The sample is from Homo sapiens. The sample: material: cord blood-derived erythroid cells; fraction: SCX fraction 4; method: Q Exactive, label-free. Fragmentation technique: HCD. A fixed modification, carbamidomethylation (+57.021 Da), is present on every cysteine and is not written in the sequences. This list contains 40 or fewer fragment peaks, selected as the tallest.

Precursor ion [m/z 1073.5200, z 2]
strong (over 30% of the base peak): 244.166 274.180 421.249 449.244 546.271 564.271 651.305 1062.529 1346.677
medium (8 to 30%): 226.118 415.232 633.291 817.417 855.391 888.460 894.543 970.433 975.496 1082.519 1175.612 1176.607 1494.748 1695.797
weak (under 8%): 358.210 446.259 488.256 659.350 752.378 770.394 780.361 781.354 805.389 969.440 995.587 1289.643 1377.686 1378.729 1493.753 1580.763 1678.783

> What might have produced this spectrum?
RFFDSFGNLSSASAIMGNPK
Confidence: 99%

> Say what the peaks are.
244.166 y(2) | 358.210 y(3) | 415.232 y(4) | 546.271 y(5) | 659.350 y(6) | 817.417 y(8) | 888.460 y(9) | 975.496 y(10) | 488.256 y(10)^2 | 1062.529 y(11) | 1175.612 y(12) | 1289.643 y(13) | 1346.677 y(14) | 1493.753 y(15) | 1580.763 y(16) | 1695.797 y(17) | 1678.783 y(17)-17 | 1176.607 y(12)+i

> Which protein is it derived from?
Hemoglobin subunit gamma-2 (HBG2, P69892), residues 41 to 60 (shared; other genes: 1).

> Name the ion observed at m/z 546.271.
Identity of m/z 546.271: y(5) - the last 5 residues (MGNPK), charge 1+.

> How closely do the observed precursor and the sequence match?
The calculated m/z equals 1073.5229; accordingly, the error equals -2.7 ppm.